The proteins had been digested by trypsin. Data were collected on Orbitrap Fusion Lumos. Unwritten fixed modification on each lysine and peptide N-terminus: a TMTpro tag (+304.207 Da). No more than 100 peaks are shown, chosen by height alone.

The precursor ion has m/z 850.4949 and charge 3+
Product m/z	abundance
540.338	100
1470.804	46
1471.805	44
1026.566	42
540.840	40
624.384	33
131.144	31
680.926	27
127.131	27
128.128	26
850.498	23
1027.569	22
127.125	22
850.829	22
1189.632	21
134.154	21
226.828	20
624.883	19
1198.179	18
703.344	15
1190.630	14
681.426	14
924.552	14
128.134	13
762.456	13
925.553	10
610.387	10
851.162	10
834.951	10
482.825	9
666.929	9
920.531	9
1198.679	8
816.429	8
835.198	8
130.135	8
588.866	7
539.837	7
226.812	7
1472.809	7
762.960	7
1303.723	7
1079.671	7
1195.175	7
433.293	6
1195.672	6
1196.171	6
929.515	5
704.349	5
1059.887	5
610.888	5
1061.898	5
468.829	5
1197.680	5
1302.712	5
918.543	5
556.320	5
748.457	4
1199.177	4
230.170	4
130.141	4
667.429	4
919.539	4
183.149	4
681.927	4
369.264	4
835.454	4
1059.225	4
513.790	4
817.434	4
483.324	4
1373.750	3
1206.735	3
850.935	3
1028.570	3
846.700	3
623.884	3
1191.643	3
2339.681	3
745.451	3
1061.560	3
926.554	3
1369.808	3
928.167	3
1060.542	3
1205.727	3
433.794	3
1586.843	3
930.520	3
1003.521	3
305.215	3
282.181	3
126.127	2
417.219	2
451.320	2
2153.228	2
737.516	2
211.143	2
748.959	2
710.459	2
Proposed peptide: KQVDPAIYPLIGTQGQGR
Assignment confidence: confident, 99%
Next best: -
PTMs: only the fixed ones; Formula: C102[13C]14H191N27[15N]4O32; Intensity explained: 75%; Cleavages seen: 12 of 17; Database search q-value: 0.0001
Fragment ions: 417.219: y4, 703.344: y7, 816.429: y8, 929.515: y9, 1026.566: y10, 513.790: y10++, 1189.632: y11, 1302.712: y12, 1373.750: y13, 1470.804: y14, 737.516: b1, 369.264: b1++, 433.293: b2++, 482.825: b3++, 1079.671: b4, 540.338: b4++, 588.866: b5++, 624.384: b6++, 680.926: b7++, 762.456: b8++, 850.498: p+++, 183.149: PL-CO internal, 211.143: PL internal, 282.181: PAI internal, 305.215: cleaved tag, 126.127: tag reporter, 127.125: tag reporter, 127.131: tag reporter, 128.128: tag reporter, 128.134: tag reporter, 130.135: tag reporter, 130.141: tag reporter, 131.144: tag reporter, 134.154: tag reporter, 433.794: b2++ M+1, 483.324: b3++ M+1, 540.840: b4++ M+1, 624.883: b6++ M+1, 681.426: b7++ M+1, 681.927: b7++ M+2, 704.349: y7 M+1, 762.960: b8++ M+1, 817.434: y8 M+1, 850.829: p+++ M+1, 851.162: p+++ M+2, 930.520: y9 M+1, 1027.569: y10 M+1, 1028.570: y10 M+2, 1190.630: y11 M+1, 1191.643: y11 M+2, 1303.723: y12 M+1, 1471.805: y14 M+1, 1472.809: y14 M+2